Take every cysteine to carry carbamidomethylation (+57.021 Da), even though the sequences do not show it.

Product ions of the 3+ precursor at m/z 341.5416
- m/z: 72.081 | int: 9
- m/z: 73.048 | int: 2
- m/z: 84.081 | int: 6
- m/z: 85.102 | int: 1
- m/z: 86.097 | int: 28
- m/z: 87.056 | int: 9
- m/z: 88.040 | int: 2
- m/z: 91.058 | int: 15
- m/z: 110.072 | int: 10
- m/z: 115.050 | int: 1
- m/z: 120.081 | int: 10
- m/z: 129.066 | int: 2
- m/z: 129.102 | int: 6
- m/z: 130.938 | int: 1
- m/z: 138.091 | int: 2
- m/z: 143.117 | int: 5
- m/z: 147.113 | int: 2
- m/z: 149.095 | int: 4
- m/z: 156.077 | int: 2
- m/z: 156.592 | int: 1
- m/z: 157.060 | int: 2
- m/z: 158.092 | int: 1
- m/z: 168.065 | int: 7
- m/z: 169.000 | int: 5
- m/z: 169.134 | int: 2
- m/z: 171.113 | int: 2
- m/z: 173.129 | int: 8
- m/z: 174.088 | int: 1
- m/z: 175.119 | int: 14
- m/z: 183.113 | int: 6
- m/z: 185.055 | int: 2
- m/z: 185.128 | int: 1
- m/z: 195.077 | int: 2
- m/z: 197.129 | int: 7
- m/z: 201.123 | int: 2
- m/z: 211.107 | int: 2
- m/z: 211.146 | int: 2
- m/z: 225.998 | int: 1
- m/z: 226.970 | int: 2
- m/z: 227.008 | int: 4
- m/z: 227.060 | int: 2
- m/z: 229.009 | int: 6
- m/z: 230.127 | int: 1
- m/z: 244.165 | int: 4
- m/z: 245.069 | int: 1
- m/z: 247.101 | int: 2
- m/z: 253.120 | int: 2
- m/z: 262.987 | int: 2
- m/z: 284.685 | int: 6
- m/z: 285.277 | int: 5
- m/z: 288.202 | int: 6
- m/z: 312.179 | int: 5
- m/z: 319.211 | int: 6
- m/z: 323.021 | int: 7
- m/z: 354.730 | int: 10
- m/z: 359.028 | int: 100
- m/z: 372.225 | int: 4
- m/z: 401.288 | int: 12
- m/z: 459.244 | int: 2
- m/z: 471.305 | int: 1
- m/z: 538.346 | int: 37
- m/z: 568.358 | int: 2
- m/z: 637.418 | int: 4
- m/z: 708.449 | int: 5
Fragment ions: 175.119 y1 +R | 288.202 y2 +I | 401.288 y3 +I | 538.346 y4 +H | 637.418 y5 +V | 319.211 y5 2+ | 708.449 y6 +A | 354.730 y6 2+ | 158.092 y1-NH3 | 185.055 b2-NH3 | 87.056 a1 | 174.088 a2 | 72.081 imm. V | 86.097 imm. L/I | 110.072 imm. H
ID: NSIAVHIIR [0.99]
PTMs: none | Elemental formula: C45H79N15O12 | Theoretical neutral mass: 1021.6033 Da | Intensity explained: 36% | Bond coverage: 6 of 8 | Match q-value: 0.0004 | Precursor neutral mass: 1021.603 Da | Stretches of unproven order: N1-I3

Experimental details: Source organism: Verticillium dahliae JR2. Experimental condition: strain: JR2; material: mycelium; medium: simulated xylem medium; time: 2 days; extract: GFP pull-down eluate. Digestion: trypsin. MS instrument: Q Exactive HF. The software merged each recognised isotope cluster into one peak at charge 1.